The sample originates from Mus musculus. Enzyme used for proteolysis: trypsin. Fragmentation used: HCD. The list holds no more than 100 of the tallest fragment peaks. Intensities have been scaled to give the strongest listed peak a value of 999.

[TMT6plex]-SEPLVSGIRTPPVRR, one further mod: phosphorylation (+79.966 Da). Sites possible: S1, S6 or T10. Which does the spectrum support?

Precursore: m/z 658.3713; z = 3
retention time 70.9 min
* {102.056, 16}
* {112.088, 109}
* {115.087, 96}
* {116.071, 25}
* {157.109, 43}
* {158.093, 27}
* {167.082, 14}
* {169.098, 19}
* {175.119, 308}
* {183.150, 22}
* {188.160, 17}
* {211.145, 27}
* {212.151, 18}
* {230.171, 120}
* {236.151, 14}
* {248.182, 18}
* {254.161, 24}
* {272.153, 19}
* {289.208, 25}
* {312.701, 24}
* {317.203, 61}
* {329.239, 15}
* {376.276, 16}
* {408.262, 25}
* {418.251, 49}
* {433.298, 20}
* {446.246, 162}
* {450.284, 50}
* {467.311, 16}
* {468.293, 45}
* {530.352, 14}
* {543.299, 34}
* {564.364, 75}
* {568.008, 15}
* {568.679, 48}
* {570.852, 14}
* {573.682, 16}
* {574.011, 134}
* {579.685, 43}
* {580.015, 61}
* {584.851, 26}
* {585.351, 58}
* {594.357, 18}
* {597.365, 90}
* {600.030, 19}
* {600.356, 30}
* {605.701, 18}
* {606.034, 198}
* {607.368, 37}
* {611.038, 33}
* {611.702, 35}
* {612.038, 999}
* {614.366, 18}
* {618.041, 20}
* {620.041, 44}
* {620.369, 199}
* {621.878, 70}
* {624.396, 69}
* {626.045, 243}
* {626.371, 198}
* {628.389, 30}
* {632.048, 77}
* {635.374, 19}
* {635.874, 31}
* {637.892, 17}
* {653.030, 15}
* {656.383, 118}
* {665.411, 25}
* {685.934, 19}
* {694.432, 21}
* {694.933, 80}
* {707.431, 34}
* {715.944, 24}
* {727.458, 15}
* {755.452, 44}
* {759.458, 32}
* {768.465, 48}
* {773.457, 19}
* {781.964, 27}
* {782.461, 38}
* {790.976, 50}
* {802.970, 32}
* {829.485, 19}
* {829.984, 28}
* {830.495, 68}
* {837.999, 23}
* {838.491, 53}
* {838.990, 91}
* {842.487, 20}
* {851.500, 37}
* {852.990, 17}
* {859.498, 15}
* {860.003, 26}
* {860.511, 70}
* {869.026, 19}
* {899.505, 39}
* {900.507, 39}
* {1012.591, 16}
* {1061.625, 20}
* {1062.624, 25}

Site: T10. Peptide: [TMT6plex]-SEPLVSGIRT[Phospho]PPVRR. A fit to b9(2+) at 584.851, b6 at 842.487 and b7 at 899.505 is obtained with T10 and not with S6. Take b1 at 317.203, b2 at 446.246 and b4 at 656.383: this evidence fits T10 and not S1.

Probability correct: 0.99
Annotation:
175.12	y1 +R
624.40	y5
312.70	y5(2+)
317.20	b1 +[TMT6plex]-S
446.25	b2 +E
543.30	b3 +P
656.38	b4 +L
755.45	b5 +V
842.49	b6 +S
899.51	b7 +G
1012.59	b8 +I
584.85	b9(2+) +R
157.11	y1-H2O
158.09	y1-NH3
607.37	y5-NH3
707.43	y6-H3PO4
626.37	b10-H3PO4(2+)
289.21	a1
418.25	a2
628.39	a4
727.46	a5
450.28	int PPVR
102.06	immonium E
112.09	immonium R-NH3
230.17	intact tag
900.51	b7 13C